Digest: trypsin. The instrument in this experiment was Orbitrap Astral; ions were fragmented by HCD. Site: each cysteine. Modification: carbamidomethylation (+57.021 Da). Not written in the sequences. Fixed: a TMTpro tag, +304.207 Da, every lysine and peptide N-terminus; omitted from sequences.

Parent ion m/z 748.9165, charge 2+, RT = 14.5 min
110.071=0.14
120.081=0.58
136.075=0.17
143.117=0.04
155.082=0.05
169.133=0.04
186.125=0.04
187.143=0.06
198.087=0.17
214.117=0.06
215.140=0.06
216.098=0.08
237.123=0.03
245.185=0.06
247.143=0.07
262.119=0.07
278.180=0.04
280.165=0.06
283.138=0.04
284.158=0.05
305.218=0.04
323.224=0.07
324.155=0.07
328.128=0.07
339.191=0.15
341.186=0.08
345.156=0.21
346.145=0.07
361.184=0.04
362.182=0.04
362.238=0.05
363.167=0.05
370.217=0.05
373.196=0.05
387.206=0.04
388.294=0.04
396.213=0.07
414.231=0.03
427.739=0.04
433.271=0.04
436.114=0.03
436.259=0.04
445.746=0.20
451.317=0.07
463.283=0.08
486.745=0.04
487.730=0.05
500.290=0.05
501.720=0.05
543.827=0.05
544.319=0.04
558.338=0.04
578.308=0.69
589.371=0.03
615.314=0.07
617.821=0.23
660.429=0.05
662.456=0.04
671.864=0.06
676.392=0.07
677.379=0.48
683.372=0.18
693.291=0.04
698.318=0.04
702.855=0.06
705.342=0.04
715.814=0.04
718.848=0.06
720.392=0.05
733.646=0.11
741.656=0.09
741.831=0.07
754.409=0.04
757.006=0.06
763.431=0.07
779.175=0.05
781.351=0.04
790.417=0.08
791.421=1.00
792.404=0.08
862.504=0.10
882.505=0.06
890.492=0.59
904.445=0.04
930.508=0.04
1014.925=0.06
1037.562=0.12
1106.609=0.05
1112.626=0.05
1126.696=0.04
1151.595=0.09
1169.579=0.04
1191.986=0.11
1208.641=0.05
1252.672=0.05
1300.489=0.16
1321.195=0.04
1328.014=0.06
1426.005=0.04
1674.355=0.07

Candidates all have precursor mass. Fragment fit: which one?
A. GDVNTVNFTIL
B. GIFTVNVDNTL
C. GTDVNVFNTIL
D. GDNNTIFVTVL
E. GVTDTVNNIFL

C, peptide GTDVNVFNTIL. A count of matched b and y ions gives 6 for A, 1 for B, 9 for C, 2 for D and 2 for E.

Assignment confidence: 0.99
Ions assigned:
y2: 245.185
b1: 362.238
b2: 463.283
b3: 578.308
b4: 677.379
b5: 791.421
b6: 890.492
b7: 1037.562
b8: 1151.595
a5: 763.431
FNT-H2O internal: 345.156
NVF internal: 361.184
FNT internal: 363.167
imm. F: 120.081